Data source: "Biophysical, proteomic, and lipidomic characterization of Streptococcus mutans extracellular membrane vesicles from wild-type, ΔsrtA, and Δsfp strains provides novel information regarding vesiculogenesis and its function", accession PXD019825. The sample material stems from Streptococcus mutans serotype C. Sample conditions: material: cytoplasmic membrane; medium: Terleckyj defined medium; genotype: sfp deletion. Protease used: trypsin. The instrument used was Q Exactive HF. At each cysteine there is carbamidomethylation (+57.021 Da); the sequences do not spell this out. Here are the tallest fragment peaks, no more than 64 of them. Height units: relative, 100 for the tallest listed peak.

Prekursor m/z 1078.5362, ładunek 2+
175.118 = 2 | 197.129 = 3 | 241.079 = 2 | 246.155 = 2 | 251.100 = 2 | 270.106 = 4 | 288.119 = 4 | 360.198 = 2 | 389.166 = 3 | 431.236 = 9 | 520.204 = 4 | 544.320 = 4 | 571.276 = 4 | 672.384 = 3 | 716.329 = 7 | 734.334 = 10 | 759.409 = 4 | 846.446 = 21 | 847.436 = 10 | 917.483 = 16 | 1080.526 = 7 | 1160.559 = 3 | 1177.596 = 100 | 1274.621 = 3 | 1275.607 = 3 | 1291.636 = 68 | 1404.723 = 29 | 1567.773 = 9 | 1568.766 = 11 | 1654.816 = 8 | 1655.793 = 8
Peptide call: LTEGTSYINPYASSQIANAR
Certainty: 0.99
Mods: none
Formula: C93H146N26O33
Mass error: +1.5 ppm
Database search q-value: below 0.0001
Neutral mass: 2155.058 Da
Stretches of unproven order: L1-T5, P10-Y11
Fragment annotation: 1177.596 -> y11 | 1291.636 -> y12 | 1404.723 -> y13 | 846.446 -> y8 | 917.483 -> y9 | 1568.766 -> y14 iso1 | 734.334 -> b7-H2O | 431.236 -> y4 | 1567.773 -> y14 | 1654.816 -> y15 | 759.409 -> y7 | 544.320 -> y5 | 270.106 -> TEG-H2O internal | 571.276 -> b6-H2O | 288.119 -> TEG internal | 1160.559 -> y11-NH3 | 1274.621 -> y12-NH3 | 197.129 -> b2-H2O | 389.166 -> TEGT internal | 672.384 -> y6 | 175.118 -> y1 | 246.155 -> y2 | 360.198 -> y3